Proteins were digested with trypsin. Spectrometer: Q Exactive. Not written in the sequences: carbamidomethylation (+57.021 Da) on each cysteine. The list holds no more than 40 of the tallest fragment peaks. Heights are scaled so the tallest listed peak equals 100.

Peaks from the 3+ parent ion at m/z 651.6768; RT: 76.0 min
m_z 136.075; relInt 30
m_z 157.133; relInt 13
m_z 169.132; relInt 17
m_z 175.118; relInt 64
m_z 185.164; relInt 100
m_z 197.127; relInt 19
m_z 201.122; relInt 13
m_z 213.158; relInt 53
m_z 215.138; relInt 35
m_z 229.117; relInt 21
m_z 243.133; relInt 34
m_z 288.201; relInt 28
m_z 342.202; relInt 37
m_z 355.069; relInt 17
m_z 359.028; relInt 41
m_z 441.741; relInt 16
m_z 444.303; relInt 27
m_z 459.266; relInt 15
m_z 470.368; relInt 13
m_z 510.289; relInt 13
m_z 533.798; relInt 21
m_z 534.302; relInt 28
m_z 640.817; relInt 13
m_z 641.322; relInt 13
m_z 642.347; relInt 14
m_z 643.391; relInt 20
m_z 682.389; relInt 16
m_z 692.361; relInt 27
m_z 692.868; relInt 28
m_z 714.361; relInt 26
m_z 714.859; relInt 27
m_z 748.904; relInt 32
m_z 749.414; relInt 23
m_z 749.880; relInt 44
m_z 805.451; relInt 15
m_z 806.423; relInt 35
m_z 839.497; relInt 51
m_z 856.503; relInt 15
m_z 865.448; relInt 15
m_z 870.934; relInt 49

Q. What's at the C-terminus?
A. R, that is, arginine.

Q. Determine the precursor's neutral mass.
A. 1952.009 Da. Working: subtract the proton mass 1.00728 from the m/z, then multiply by 3.

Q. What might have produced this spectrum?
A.
#1 VIEIAFTCYPVTDLRR (99%)

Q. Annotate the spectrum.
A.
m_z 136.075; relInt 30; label immonium Y
m_z 157.133; relInt 13; label none
m_z 169.132; relInt 17; label internal-PV-CO
m_z 175.118; relInt 64; label y1
m_z 185.164; relInt 100; label a2
m_z 197.127; relInt 19; label internal-PV
m_z 201.122; relInt 13; label internal-VT
m_z 213.158; relInt 53; label b2
m_z 215.138; relInt 35; label internal-IE-CO
m_z 229.117; relInt 21; label internal-DL
m_z 243.133; relInt 34; label internal-IE
m_z 288.201; relInt 28; label none
m_z 342.202; relInt 37; label b3
m_z 355.069; relInt 17; label none
m_z 359.028; relInt 41; label none
m_z 441.741; relInt 16; label none
m_z 444.303; relInt 27; label y3
m_z 459.266; relInt 15; label none
m_z 470.368; relInt 13; label none
m_z 510.289; relInt 13; label y8^2
m_z 533.798; relInt 21; label none
m_z 534.302; relInt 28; label none
m_z 640.817; relInt 13; label y10^2
m_z 641.322; relInt 13; label y10^2 iso1
m_z 642.347; relInt 14; label none
m_z 643.391; relInt 20; label none
m_z 682.389; relInt 16; label internal-PVTDLR
m_z 692.361; relInt 27; label none
m_z 692.868; relInt 28; label none
m_z 714.361; relInt 26; label y11^2
m_z 714.859; relInt 27; label y11^2 iso1
m_z 748.904; relInt 32; label none
m_z 749.414; relInt 23; label none
m_z 749.880; relInt 44; label y12^2
m_z 805.451; relInt 15; label none
m_z 806.423; relInt 35; label y13^2
m_z 839.497; relInt 51; label none
m_z 856.503; relInt 15; label y7
m_z 865.448; relInt 15; label none
m_z 870.934; relInt 49; label y14^2